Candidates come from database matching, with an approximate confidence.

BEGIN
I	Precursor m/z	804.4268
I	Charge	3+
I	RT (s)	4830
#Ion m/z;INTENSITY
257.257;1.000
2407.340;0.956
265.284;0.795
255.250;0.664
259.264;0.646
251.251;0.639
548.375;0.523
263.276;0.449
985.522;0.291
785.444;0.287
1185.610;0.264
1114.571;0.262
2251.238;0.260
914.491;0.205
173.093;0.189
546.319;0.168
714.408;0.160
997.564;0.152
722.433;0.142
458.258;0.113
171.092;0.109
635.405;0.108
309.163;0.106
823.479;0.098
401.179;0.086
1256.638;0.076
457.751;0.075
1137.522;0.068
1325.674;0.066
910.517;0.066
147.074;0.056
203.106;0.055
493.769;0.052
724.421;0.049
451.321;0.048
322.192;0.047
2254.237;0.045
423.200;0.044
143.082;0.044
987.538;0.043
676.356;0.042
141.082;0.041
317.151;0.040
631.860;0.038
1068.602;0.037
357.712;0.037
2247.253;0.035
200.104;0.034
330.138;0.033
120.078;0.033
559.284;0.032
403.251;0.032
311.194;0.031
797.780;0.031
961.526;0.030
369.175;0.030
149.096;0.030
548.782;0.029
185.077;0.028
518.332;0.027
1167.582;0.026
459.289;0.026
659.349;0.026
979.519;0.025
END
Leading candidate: (+304.21)-PGSPAAEAEAASASSTSSPK(+304.21), confident, 99%
Elemental formula: C89[13C]14H169N23[15N]4O38; Intensity explained: 30%; Cleavages seen: 17 of 19; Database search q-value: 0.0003; Termini: one end was not made by the enzyme
Peak identities: 369.175 is internal PAAE, 451.321 is y_1+, 459.289 is b_2+, 518.332 is a_3+, 546.319 is b_3+, 548.375 is y_2+, 635.405 is y_3+, 714.408 is b_5+, 722.433 is y_4+, 785.444 is b_6+, 823.479 is y_5+, 910.517 is y_6+, 914.491 is b_7+, 979.519 is y_7-H2O+, 985.522 is b_8+, 997.564 is y_7+, 1068.602 is y_8+, 1114.571 is b_9+, 1167.582 is b_10-H2O+, 1185.610 is b_10+, 1256.638 is b_11+, 1325.674 is b_12-H2O+

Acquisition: Source organism: Cricetulus griseus. The protease used was trypsin. Instrument used: timsTOF Pro.